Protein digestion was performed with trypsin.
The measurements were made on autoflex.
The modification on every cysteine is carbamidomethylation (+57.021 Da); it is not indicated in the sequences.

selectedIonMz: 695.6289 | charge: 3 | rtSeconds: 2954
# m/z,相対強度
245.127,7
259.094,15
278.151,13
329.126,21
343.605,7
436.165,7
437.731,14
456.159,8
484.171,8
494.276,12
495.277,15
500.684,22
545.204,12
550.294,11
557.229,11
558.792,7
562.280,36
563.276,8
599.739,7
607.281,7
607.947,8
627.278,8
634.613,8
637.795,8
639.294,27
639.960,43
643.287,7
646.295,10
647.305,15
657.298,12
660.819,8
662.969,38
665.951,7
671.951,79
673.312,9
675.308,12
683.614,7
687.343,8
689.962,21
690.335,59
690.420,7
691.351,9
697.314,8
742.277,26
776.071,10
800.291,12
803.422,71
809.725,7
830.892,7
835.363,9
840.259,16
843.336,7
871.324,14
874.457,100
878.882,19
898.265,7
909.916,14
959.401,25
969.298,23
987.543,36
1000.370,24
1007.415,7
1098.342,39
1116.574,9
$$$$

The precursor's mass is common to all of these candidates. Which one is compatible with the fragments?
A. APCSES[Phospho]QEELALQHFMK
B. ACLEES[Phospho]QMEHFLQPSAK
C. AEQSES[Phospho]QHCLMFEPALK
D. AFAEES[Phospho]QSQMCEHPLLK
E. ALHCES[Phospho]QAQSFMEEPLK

(A)

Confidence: 0.95
Peak annotations: 278.151 is y(2) +MK | 562.280 is y(4) +HF | 690.335 is y(5) +Q | 803.422 is y(6) +L | 874.457 is y(7) +A | 437.731 is y(7)^2 | 987.543 is y(8) +L | 494.276 is y(8)^2 | 1116.574 is y(9) +E | 558.792 is y(9)^2 | 687.343 is y(11)^2 +QE | 835.363 is y(13)^2 +ES[Phospho] | 878.882 is y(14)^2 +S | 1007.415 is y(16)^2 +PC | 671.951 is y(16)^3 | 329.126 is b(3) +APC | 545.204 is b(5) +SE | 840.259 is b(7) +S[Phospho]Q | 969.298 is b(8) +E | 1098.342 is b(9) +E | 673.312 is y(5)-NH3 | 909.916 is y(15)-H3PO4^2 | 742.277 is b(7)-H3PO4 | 871.324 is b(8)-H3PO4 | 1000.370 is b(9)-H3PO4 | 662.969 is prec-H3PO4^3 | 689.962 is prec-NH3^3 | 259.094 is internal EE